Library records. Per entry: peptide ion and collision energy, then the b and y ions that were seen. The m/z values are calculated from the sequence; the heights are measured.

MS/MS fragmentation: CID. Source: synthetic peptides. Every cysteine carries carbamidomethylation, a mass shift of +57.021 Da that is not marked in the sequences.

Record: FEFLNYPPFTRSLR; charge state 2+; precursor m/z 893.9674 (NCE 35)
277.118[0.099] [b2]
288.203[0.022] [y2]
375.235[0.143] [y3]
424.187[0.143] [b3]
487.283[0.121] [y8++]
531.336[0.022] [y4]
537.271[0.077] [b4]
568.814[0.132] [y9++]
625.836[0.055] [y10++]
632.384[0.055] [y5]
651.314[0.044] [b5]
682.378[0.088] [y11++]
706.854[0.066] [b11++]
750.370[0.055] [b12++]
755.912[0.802] [y12++]
779.452[0.066] [y6]
806.912[0.044] [b13++]
814.377[0.198] [b6]
820.433[0.055] [y13++]
876.505[1.000] [y7]
911.430[0.022] [b7]
973.558[0.286] [y8]
1136.621[0.066] [y9]
1155.551[0.022] [b9]
1250.664[0.033] [y10]
1363.748[0.022] [y11]
1412.700[0.022] [b11]
1499.732[0.033] [b12]
1612.816[0.121] [b13]

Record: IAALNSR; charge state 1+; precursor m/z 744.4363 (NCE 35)
256.166[1.000] [b3]
262.151[0.383] [y2]
369.250[0.800] [b4]
376.194[0.367] [y3]
483.293[0.900] [b5]
489.278[0.417] [y4]
560.315[0.650] [y5]
570.325[0.350] [b6]
631.352[0.383] [y6]

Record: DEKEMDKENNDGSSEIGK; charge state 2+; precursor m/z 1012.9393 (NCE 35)
317.218[0.052] [y3]
373.172[0.021] [b3]
446.261[0.021] [y4]
502.214[0.155] [b4]
533.293[0.052] [y5]
620.325[0.041] [y6]
633.255[0.196] [b5]
677.346[1.000] [y7]
746.796[0.031] [b13++]
748.282[0.598] [b6]
762.336[0.072] [y14++]
792.373[0.124] [y8]
826.857[0.134] [y15++]
854.834[0.134] [b15++]
876.377[0.165] [b7]
890.905[0.206] [y16++]
906.416[0.082] [y9]
911.376[0.041] [b16++]
939.887[0.186] [b17++]
955.426[0.990] [y17++]
1005.419[0.351] [b8]
1020.459[0.031] [y10]
1119.462[0.062] [b9]
1149.502[0.361] [y11]
1233.505[0.186] [b10]
1277.597[0.567] [y12]
1348.532[0.598] [b11]
1392.624[0.144] [y13]
1405.554[0.052] [b12]
1492.586[0.021] [b13]
1523.664[0.165] [y14]
1579.618[0.082] [b14]
1652.707[0.041] [y15]
1708.660[0.196] [b15]
1821.744[0.021] [b16]

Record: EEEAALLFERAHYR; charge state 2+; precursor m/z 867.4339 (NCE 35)
259.092[0.030] [b2]
338.182[0.070] [y2]
388.135[0.040] [b3]
459.172[0.030] [b4]
475.241[0.140] [y3]
530.209[0.070] [b5]
546.278[0.380] [y4]
594.798[0.030] [b10++]
602.833[0.050] [y9++]
630.317[0.010] [b11++]
638.352[0.020] [y10++]
643.293[0.150] [b6]
673.870[0.670] [y11++]
698.846[0.150] [b12++]
702.379[0.460] [y5]
738.391[1.000] [y12++]
756.377[0.090] [b7]
780.378[0.100] [b13++]
802.913[0.710] [y13++]
831.422[0.110] [y6]
903.446[0.030] [b8]
978.490[0.050] [y7]
1032.488[0.110] [b9]
1091.574[0.080] [y8]
1188.589[0.170] [b10]
1259.627[0.110] [b11]
1396.686[0.140] [b12]
1559.749[0.220] [b13]

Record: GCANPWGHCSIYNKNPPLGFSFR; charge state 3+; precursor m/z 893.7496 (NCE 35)
289.096[0.020] [b3]
322.187[0.010] [y2]
363.700[0.010] [y6++]
403.139[0.030] [b4]
409.219[0.030] [y3]
412.227[0.030] [y7++]
440.680[0.010] [b8++]
460.753[0.270] [y8++]
500.192[0.020] [b5]
517.775[0.060] [y9++]
520.695[0.020] [b9++]
556.288[0.040] [y4]
564.211[0.040] [b10++]
581.822[0.050] [y10++]
613.309[0.090] [y5]
620.753[0.050] [b11++]
638.844[0.070] [y11++]
686.271[0.050] [b6]
702.285[0.040] [b12++]
720.375[0.090] [y12++]
726.393[0.090] [y6]
743.293[0.070] [b7]
759.306[0.160] [b13++]
776.917[0.040] [y13++]
820.433[0.070] [y14++]
823.446[0.370] [y7]
880.352[0.730] [b8]
900.448[0.020] [y15++]
920.499[1.000] [y8]
928.901[0.070] [b16++]
968.978[0.060] [y16++]
977.428[0.030] [b17++]
997.489[0.190] [y17++]
1033.970[0.030] [b18++]
1034.542[0.510] [y9]
1040.383[0.050] [b9]
1062.481[0.050] [b19++]
1090.528[0.060] [y18++]
1127.415[0.030] [b10]
1136.015[0.060] [b20++]
1139.055[0.650] [y19++]
1162.637[0.050] [y10]
1179.531[0.030] [b21++]
1231.595[0.120] [y21++]
1240.499[0.130] [b11]
1253.065[0.020] [b22++]
1276.680[0.060] [y11]
1403.562[0.060] [b12]
1439.743[0.010] [y12]
1517.605[0.030] [b13]
1645.700[0.010] [b14]

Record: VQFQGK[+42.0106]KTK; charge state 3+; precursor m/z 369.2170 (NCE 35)
228.134[0.120] [b2]
248.160[0.010] [y2]
302.195[0.030] [y5++]
375.203[0.010] [b3]
439.758[1.000] [y7++]
480.269[0.010] [b8++]
503.261[0.010] [b4]
603.382[0.040] [y5]

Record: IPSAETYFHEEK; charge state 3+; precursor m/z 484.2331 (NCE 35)
203.103[0.031] [y3++]
211.144[0.041] [b2]
271.632[0.010] [y4++]
276.155[0.031] [y2]
298.176[0.021] [b3]
345.166[0.010] [y5++]
369.213[0.072] [b4]
405.198[0.010] [y3]
426.698[0.021] [y6++]
477.222[0.021] [y7++]
498.256[0.010] [b5]
523.751[0.021] [b9++]
542.257[0.041] [y4]
577.262[0.052] [y9++]
588.272[0.113] [b10++]
599.304[0.021] [b6]
620.778[0.412] [y10++]
652.793[0.041] [b11++]
669.304[1.000] [y11++]
689.325[0.031] [y5]
762.367[0.010] [b7]

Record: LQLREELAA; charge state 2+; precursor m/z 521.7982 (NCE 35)
161.092[0.060] [y2]
242.150[0.090] [b2]
274.176[0.020] [y3]
355.234[0.020] [b3]
385.214[0.060] [b6++]
403.219[0.010] [y4]
441.756[0.210] [b7++]
465.256[0.020] [y8++]
477.274[1.000] [b8++]
511.335[0.050] [b4]
640.378[0.020] [b5]
688.362[0.050] [y6]
769.420[0.120] [b6]
801.446[0.190] [y7]
882.504[0.350] [b7]
953.541[0.030] [b8]

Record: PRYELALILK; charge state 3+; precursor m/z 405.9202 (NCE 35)
147.113[0.080] [y1]
187.144[0.020] [y3++]
209.116[0.020] [b3++]
243.686[0.170] [y4++]
254.161[0.090] [b2]
260.197[0.290] [y2]
273.637[0.370] [b4++]
279.205[0.110] [y5++]
330.179[0.610] [b5++]
335.747[0.080] [y6++]
365.698[0.480] [b6++]
373.281[0.620] [y3]
400.268[0.160] [y7++]
417.224[0.020] [b3]
422.240[0.110] [b7++]
478.782[0.100] [b8++]
481.800[0.050] [y8++]
486.365[1.000] [y4]
535.324[0.010] [b9++]
546.267[0.540] [b4]
557.402[0.790] [y5]
559.850[0.080] [y9++]
659.351[0.310] [b5]
670.486[0.150] [y6]
730.388[0.310] [b6]
843.472[0.120] [b7]
956.556[0.040] [b8]